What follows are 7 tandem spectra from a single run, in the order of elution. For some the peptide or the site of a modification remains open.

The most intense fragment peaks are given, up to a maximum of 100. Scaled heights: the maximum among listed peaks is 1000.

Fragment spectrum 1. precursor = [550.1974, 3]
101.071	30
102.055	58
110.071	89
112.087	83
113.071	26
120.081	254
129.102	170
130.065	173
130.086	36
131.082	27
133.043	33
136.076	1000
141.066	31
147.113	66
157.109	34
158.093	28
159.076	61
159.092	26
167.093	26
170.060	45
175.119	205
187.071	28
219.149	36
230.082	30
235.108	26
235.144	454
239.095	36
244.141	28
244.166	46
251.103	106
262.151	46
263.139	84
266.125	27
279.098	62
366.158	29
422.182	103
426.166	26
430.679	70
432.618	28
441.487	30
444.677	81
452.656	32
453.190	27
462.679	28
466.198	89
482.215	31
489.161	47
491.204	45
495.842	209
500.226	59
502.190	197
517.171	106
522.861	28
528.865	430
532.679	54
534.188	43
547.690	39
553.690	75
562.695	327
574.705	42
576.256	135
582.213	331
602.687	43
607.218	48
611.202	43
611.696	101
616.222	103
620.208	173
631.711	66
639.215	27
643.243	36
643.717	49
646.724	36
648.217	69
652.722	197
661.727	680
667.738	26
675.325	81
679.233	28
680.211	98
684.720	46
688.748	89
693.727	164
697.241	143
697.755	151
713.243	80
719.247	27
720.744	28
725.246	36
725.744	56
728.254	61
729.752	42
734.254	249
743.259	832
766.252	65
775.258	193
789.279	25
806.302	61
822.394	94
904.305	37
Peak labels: {"175.119": "y1+ +R", "262.151": "y2+ +S", "422.182": "y3+ +C[Carbamidomethyl]", "582.213": "y4+ +C[Carbamidomethyl]", "697.241": "y5+ +D", "432.618": "y6++ +E[Cation:Ca]", "489.161": "y7++ +L", "562.695": "y8++ +F", "620.208": "y9++ +D", "693.727": "y10++ +M[Oxidation]", "775.258": "y11++ +Y", "517.171": "y11+++", "263.139": "b2+ +VY", "157.109": "y1-H2O+", "158.093": "y1-NH3+", "244.141": "y2-H2O+", "679.233": "y5-H2O+", "680.211": "y5-NH3+", "553.690": "y8-H2O++", "611.202": "y9-H2O++", "611.696": "y9-NH3++", "661.727": "y10-CH4SO++", "684.720": "y10-H2O++", "743.259": "y11-CH4SO++", "766.252": "y11-H2O++", "235.144": "a2+", "528.865": "precursor-CH4SO+++", "112.087": "imm(R-NH3)", "120.081": "imm(F)", "133.043": "imm(C(cam))", "136.076": "imm(Y)"}
Candidates:
#1 VYM[Oxidation]DFLEDC[Carbamidomethyl]C[Carbamidomethyl]SR, carrying a calcium ion in place of two protons (+37.947 Da) at an undetermined site	very likely, 90%

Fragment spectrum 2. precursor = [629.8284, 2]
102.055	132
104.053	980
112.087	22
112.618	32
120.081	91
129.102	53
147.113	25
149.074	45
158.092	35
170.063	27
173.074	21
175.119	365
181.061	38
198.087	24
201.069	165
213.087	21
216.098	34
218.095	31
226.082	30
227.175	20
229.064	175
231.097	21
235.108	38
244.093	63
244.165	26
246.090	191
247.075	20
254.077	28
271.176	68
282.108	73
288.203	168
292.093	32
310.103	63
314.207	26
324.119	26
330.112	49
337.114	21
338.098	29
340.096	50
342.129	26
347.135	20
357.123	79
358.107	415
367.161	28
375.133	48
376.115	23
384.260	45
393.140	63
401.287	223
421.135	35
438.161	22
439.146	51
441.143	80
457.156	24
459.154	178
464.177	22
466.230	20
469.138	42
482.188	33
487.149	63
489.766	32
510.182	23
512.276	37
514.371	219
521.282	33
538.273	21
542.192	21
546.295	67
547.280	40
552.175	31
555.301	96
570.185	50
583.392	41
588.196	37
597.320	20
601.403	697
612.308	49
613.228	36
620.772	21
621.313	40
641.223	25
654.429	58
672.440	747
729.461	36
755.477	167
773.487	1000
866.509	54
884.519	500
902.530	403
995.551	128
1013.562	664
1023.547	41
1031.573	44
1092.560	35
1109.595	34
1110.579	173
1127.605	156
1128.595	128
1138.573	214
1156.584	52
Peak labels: {"175.119": "y1+ +R", "288.203": "y2+ +L", "401.287": "y3+ +L", "514.371": "y4+ +L", "601.403": "y5+ +S", "672.440": "y6+ +A", "773.487": "y7+ +T", "884.519": "y8+ +E[Dehydrated]", "1013.562": "y9+ +E", "1127.605": "y10+ +N", "246.090": "b2+ +MN", "375.133": "b3+ +E", "158.092": "y1-NH3+", "271.176": "y2-NH3+", "384.260": "y3-NH3+", "583.392": "y5-H2O+", "654.429": "y6-H2O+", "755.477": "y7-H2O+", "866.509": "y8-H2O+", "995.551": "y9-H2O+", "1109.595": "y10-H2O+", "1110.579": "y10-NH3+", "555.301": "y10-H2O++", "229.064": "b2-NH3+", "357.123": "b3-H2O+", "358.107": "b3-NH3+", "469.138": "b4-NH3+", "570.185": "b5-NH3+", "641.223": "b6-NH3+", "218.095": "a2+", "347.135": "a3+", "621.313": "precursor-NH3++", "213.087": "int. E[Dehydrated]T", "216.098": "int. NE-CO", "226.082": "int. NE-H2O", "227.175": "int. LL", "244.093": "int. NE", "314.207": "int. SLL", "324.119": "int. EE[Dehydrated]T-H2O", "342.129": "int. EE[Dehydrated]T", "102.055": "imm(E)", "104.053": "imm(M)", "112.087": "imm(R-NH3)"}
Candidates:
#1 MNEE[Dehydrated]TASLLLR	likely, 80%
#2 MNEET[Dehydrated]ASLLLR	long shot, 5%

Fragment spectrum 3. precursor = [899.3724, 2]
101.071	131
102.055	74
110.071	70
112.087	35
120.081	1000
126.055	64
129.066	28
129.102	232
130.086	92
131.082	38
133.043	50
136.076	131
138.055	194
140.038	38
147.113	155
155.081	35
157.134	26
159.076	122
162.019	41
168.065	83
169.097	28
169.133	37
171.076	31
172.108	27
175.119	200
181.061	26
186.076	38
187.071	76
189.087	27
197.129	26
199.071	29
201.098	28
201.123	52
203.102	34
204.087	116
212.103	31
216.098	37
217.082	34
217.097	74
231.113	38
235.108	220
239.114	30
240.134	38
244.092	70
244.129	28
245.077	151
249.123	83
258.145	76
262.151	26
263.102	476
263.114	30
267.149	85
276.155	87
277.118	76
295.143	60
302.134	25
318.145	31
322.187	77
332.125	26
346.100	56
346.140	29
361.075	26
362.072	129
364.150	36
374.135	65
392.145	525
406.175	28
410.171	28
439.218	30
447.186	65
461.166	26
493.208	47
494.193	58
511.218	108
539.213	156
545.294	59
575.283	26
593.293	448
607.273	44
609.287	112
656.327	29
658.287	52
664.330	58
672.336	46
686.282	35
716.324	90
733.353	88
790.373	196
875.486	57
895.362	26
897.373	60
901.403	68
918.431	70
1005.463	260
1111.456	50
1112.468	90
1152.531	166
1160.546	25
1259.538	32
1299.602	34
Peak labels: nothing assigned
Candidates: no reliable match

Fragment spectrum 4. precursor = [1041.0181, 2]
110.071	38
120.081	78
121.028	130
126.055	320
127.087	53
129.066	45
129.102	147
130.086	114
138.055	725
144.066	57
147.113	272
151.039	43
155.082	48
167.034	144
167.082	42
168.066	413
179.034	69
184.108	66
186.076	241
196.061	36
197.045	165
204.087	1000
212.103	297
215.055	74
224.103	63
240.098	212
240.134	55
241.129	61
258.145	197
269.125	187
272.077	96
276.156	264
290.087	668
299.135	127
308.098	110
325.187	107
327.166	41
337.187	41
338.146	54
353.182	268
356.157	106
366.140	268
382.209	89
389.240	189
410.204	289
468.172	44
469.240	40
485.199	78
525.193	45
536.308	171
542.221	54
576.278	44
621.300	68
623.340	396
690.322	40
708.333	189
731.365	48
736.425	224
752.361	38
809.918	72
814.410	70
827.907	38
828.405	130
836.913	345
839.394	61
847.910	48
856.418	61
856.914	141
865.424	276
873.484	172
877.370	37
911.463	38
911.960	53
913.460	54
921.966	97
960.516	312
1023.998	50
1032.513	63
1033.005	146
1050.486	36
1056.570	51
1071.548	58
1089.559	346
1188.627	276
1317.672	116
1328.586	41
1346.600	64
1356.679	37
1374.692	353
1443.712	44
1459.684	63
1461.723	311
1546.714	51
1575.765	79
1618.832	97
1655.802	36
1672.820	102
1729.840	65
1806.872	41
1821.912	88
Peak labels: nothing assigned
Candidates: none found

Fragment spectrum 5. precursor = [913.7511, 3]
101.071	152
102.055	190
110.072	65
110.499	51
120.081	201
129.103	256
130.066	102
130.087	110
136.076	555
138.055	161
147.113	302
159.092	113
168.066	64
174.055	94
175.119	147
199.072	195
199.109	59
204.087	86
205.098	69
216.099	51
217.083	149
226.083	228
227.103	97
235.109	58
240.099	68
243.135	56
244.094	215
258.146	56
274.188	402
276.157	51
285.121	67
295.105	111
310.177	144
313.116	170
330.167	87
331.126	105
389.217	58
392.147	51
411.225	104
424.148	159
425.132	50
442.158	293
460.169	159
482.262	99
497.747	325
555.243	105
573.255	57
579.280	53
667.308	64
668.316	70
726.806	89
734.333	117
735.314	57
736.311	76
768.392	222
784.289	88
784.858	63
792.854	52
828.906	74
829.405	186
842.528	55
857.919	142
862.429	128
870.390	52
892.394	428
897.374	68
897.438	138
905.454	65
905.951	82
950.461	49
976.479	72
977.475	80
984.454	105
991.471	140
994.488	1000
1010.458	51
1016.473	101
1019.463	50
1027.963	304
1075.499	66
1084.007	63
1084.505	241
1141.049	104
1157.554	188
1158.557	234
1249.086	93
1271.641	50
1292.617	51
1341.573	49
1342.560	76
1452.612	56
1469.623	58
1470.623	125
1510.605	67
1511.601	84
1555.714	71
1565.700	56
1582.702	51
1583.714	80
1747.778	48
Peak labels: {"147.113": "y1+ +K", "310.177": "y2+ +Y", "411.225": "y3+ +T", "482.262": "y4+ +A", "768.392": "y7+ +GTQ", "897.438": "y8+ +E", "994.488": "y9+ +P", "497.747": "y9++", "1157.554": "y10+ +Y", "579.280": "y10++", "1084.007": "y19++", "244.094": "b2+ +EN", "331.126": "b3+ +S", "460.169": "b4+ +E", "573.255": "b5+ +I", "1341.573": "b12+", "1469.623": "b13+ +Q", "1582.702": "b14+ +L", "129.103": "y1-H2O+", "130.087": "y1-NH3+", "976.479": "y9-H2O+", "1075.499": "y19-NH3++", "226.083": "b2-H2O+", "313.116": "b3-H2O+", "442.158": "b4-H2O+", "555.243": "b5-H2O+", "102.055": "a1+", "216.099": "a2+", "199.072": "int. SE-H2O", "199.109": "int. PE-CO", "217.083": "int. SE", "227.103": "int. PE", "243.135": "int. EI", "258.146": "int. LSG", "330.167": "int. SEI", "101.071": "imm(Q)", "136.076": "imm(Y)", "159.092": "imm(W)", "977.475": "y9-H2O+ 13C", "1158.557": "y10+ 13C", "1583.714": "b14+ 13C"}
Candidates:
#1 ENSEILSGSWSEQLYPEGTQATYK with a sodium ion in place of a proton (+21.982 Da); the site is not settled	very likely, 90%

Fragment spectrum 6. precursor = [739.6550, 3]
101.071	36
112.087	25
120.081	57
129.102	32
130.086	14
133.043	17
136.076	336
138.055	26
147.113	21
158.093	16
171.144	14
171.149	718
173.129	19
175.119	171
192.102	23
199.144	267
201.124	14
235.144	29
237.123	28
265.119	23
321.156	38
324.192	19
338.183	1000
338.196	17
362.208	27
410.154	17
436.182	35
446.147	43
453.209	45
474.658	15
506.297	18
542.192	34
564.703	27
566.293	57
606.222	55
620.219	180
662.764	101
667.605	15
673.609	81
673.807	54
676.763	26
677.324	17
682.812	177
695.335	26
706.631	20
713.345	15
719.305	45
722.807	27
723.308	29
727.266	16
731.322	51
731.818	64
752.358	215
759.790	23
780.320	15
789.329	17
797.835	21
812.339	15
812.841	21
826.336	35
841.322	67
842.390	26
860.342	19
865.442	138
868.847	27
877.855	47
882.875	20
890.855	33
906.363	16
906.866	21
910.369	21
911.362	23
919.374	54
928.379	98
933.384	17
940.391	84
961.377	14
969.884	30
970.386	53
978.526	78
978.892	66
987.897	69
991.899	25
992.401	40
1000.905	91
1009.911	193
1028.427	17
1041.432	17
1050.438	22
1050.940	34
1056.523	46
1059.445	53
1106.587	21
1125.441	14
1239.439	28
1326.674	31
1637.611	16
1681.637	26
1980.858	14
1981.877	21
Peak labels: {"175.119": "y1+ +R", "338.183": "y2+ +Y", "453.209": "y3+ +D", "566.293": "y4+ +I", "695.335": "y5+ +E", "752.358": "y6+ +G", "865.442": "y7+ +L", "978.526": "y8+ +L", "1106.587": "y9+ +Q", "1326.674": "y11+ +GY", "797.835": "y13++ +D[Cation:Ca]D", "877.855": "y14++ +C[Carbamidomethyl]", "928.379": "y15++ +T", "1009.911": "y16++ +Y", "673.609": "y16+++", "1059.445": "y17++ +V", "706.631": "y17+++", "199.144": "b2+ +VV", "362.208": "b3+ +Y", "1239.439": "b10+", "158.093": "y1-NH3+", "321.156": "y2-NH3+", "436.182": "y3-NH3+", "677.324": "y5-H2O+", "789.329": "y13-NH3++", "868.847": "y14-H2O++", "919.374": "y15-H2O++", "1000.905": "y16-H2O++", "1050.438": "y17-H2O++", "1050.940": "y17-NH3++", "171.149": "a2+", "237.123": "int. YT-CO", "265.119": "int. YT", "101.071": "imm(Q)", "112.087": "imm(R-NH3)", "133.043": "imm(C(cam))", "136.076": "imm(Y)"}
Candidates:
#1 VVYTC[Carbamidomethyl]DDGYQLLGEIDYR plus a calcium ion in place of two protons (+37.947 Da), site not determined	very likely, 90%

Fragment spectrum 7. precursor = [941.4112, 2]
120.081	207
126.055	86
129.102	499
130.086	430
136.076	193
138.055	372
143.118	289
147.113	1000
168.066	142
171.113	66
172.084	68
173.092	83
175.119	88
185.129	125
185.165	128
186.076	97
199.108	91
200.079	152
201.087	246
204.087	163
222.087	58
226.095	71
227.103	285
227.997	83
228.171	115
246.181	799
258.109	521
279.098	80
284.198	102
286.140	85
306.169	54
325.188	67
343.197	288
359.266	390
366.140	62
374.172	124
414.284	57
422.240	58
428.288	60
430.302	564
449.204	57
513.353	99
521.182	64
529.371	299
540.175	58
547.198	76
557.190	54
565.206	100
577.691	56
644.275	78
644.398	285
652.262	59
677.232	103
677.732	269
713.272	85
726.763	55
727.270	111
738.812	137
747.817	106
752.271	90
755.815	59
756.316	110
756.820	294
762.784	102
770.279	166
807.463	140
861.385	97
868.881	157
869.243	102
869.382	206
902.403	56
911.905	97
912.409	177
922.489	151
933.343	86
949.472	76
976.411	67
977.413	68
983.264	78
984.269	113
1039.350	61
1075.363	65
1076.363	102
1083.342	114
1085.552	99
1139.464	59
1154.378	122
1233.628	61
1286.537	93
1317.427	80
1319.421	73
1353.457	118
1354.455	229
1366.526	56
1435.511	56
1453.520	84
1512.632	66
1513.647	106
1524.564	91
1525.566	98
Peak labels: {"147.113": "y1+ +K", "246.181": "y2+ +V", "359.266": "y3+ +L", "430.302": "y4+ +A", "529.371": "y5+ +V", "644.398": "y6+ +D", "807.463": "y7+ +Y", "922.489": "y8+ +D", "1085.552": "y9+ +Y", "756.316": "y12++ +PE[Cation:Fe]F", "201.087": "b2+ +AE", "258.109": "b3+ +G", "1075.363": "b9+", "1353.457": "b11+ +YD", "129.102": "y1-H2O+", "130.086": "y1-NH3+", "228.171": "y2-H2O+", "173.092": "a2+", "284.198": "int. VAL", "286.140": "int. DVA", "449.204": "int. YDVA", "557.190": "int. YDYD", "120.081": "imm(F)", "136.076": "imm(Y)"}
Candidates:
#1 AEGIPEFYDYDVALVK and an iron(III) ion in place of three protons (+52.911 Da), position not fixed by the fragments	very likely, 90%

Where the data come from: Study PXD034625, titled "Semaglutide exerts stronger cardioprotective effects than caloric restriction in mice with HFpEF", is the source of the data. Biological source: Mus musculus. Sample details: material: blood plasma. Proteolysis was carried out with trypsin. How were the ions fragmented? By HCD.